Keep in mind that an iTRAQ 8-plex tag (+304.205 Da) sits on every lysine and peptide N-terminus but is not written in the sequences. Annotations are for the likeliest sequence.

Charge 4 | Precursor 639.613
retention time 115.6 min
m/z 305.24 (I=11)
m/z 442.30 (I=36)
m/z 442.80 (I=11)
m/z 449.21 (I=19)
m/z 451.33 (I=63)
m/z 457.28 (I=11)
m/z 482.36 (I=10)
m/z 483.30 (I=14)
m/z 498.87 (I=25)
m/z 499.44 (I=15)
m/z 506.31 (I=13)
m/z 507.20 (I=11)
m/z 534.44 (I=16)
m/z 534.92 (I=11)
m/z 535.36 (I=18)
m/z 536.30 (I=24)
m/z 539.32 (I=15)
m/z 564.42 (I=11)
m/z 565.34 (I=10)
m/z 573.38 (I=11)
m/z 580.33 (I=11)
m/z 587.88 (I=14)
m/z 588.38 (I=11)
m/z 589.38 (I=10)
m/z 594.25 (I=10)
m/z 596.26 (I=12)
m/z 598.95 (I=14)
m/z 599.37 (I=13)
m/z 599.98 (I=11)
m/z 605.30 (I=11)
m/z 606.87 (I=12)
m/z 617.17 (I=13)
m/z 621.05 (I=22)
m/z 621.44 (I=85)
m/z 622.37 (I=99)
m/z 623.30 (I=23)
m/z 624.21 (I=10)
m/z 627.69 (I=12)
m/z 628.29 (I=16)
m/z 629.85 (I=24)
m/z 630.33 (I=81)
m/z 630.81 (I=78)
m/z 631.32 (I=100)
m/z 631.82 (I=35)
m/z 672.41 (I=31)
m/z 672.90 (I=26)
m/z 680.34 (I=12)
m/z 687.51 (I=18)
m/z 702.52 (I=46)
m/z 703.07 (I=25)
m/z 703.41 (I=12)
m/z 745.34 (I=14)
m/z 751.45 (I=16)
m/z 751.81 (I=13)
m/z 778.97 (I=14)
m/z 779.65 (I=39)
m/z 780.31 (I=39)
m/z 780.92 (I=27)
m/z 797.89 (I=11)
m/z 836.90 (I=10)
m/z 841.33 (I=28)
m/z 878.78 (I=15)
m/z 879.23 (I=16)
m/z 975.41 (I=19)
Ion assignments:
* 451.33 = y1+ +K
* 442.30 = y2++ +K
* 672.41 = y6++
* 630.33 = y11+++
* 606.87 = b8++
* 680.34 = b9++ +M[Oxidation]
* 780.31 = b11++ +EA
* 836.90 = b12++ +I
Sequence: SYLNMDAIM[Oxidation]EAIKK (prob. 90%)
Backbone bonds with an ion: 6 of 13 | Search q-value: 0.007 | Source protein: Propionyl-CoA carboxylase alpha chain, mitochondrial (PCCA, P05165) | Observed mass: 2554.423 Da

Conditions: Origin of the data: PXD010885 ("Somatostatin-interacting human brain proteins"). Origin (species): Homo sapiens. Recorded for this sample: material: brain frontal lobe extract; clinical group: non-dementia postmortem; extract: streptavidin affinity capture eluate with biotinylated somatostatin peptide baits; mixed baits: SST28, SST14, SST14Δ7–10 control. Digest: trypsin. Fragmentation: CID; instrument: Orbitrap Fusion ETD. Low-resolution MS/MS; allow 0.5 m/z on fragment masses.